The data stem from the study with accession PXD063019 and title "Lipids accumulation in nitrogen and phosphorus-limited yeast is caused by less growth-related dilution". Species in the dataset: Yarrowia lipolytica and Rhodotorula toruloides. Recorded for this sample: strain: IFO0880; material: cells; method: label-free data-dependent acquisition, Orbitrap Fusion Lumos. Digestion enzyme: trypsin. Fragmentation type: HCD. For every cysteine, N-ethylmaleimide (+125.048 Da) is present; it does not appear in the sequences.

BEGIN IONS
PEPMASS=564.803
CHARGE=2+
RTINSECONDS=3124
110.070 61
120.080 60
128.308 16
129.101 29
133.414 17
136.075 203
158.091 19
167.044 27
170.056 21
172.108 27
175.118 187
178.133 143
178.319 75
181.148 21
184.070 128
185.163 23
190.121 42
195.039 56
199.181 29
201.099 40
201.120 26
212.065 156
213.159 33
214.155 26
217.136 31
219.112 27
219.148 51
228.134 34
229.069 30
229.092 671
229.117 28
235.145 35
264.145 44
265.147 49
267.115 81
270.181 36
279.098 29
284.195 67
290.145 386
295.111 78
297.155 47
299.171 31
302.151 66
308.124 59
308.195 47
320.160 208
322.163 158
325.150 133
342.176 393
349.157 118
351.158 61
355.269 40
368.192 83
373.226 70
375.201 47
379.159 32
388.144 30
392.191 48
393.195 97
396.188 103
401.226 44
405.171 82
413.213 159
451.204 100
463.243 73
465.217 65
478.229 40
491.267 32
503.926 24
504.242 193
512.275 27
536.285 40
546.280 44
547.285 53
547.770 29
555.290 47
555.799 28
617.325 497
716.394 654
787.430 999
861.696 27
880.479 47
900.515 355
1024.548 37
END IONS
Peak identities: 175.118 [y(1)] | 290.145 [y(2)] | 405.171 [y(3)] | 504.242 [y(4)] | 617.325 [y(5)] | 716.394 [y(6)] | 787.430 [y(7)] | 900.515 [y(8)] | 229.092 [b(2)] | 342.176 [b(3)] | 413.213 [b(4)] | 512.275 [b(5)] | 158.091 [y(1)-17] | 388.144 [y(3)-17] | 212.065 [b(2)-17] | 325.150 [b(3)-17] | 396.188 [b(4)-17] | 201.099 [a(2)] | 555.799 [precursor-18^2+] | 185.163 [int. VL-28] | 213.159 [int. VL] | 228.134 [int. NL] | 284.195 [int. LAV] | 299.171 [int. NLA]
Peptide: NNLAVLVDDR (confidence 99%)
Modifications: none
Chemical formula: C47H81N15O17
Calculated mass: 1127.5935 Da
Explained intensity: 61%